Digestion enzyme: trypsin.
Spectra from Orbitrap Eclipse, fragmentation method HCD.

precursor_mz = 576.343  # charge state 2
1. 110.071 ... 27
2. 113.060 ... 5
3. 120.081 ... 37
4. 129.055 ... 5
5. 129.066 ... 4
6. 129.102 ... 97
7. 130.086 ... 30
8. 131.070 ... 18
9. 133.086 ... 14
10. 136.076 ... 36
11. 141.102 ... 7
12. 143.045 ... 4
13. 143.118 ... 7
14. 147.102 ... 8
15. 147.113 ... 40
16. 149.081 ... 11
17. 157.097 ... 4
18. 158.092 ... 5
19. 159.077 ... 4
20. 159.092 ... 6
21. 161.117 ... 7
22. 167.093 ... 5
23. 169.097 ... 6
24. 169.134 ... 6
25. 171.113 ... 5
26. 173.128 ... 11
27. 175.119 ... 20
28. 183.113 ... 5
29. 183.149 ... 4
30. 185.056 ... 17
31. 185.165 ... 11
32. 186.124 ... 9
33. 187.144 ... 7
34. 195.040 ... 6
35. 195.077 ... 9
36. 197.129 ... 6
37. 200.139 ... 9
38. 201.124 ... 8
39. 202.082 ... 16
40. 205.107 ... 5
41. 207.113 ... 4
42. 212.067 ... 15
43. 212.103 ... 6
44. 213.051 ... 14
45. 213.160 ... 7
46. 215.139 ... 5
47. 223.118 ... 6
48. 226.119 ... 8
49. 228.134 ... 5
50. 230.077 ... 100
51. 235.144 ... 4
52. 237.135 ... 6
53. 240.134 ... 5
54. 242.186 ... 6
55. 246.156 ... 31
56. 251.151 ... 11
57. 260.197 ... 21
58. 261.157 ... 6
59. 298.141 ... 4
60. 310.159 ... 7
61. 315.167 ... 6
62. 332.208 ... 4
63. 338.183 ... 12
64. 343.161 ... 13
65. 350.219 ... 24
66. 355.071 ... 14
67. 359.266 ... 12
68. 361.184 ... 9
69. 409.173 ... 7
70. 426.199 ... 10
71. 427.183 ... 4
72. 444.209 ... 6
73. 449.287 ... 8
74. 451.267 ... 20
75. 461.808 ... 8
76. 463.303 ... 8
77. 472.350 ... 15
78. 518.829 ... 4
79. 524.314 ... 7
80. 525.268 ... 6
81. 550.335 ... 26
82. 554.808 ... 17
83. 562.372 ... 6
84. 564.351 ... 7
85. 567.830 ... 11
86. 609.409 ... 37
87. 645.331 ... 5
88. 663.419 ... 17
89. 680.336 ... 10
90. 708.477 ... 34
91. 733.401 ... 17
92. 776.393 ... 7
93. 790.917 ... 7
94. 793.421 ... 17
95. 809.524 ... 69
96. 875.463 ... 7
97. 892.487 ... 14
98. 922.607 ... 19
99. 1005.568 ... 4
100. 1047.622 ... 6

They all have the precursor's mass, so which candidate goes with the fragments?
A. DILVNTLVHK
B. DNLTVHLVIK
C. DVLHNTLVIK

B, peptide DNLTVHLVIK.

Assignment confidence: 0.99
Fragment annotation: 110.071: immonium H, 129.102: y1-H2O+, 130.086: y1-NH3+, 147.113: y1+, 173.128: internal TV-CO, 183.113: internal TV-H2O, 185.165: internal LV-CO, 187.144: internal LT-CO, 197.129: internal LT-H2O, 200.139: internal NL-CO, 201.124: internal TV, 202.082: a2+, 212.067: b2-H2O+, 213.051: b2-NH3+, 213.160: internal LV, 215.139: internal LT, 228.134: internal NL, 230.077: b2+, 237.135: internal VH, 242.186: y2-H2O+, 251.151: internal HL, 260.197: y2+, 315.167: a3+, 338.183: internal TVH, 343.161: b3+, 350.219: internal VHL, 359.266: y3+, 426.199: b4-H2O+, 427.183: b4-NH3+, 444.209: b4+, 449.287: internal VHLV, 451.267: internal LTVH, 461.808: y8++, 463.303: internal HLVI, 472.350: y4+, 518.829: y9++, 525.268: b5-H2O+, 567.830: parent-NH3++, 609.409: y5+, 680.336: b6+, 708.477: y6+, 776.393: b7-NH3+, 793.421: b7+, 809.524: y7+, 875.463: b8-NH3+, 892.487: b8+, 922.607: y8+, 1005.568: b9+